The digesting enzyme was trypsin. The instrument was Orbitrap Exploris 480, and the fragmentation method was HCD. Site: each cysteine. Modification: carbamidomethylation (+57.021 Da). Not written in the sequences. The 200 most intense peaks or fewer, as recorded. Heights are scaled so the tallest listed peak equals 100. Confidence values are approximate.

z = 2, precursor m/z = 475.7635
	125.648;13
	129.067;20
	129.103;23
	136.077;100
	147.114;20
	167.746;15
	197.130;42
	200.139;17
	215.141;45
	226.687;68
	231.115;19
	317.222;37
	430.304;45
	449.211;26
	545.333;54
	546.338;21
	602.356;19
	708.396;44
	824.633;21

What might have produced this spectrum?
#1 ELYDLGLK (very strong, 99%)

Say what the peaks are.
y1-18 = 129.103; immonium Y = 136.077; y1 = 147.114; a2 = 215.141; y3 = 317.222; y4 = 430.304; y5 = 545.333; y5 isotope = 546.338; y6 = 708.396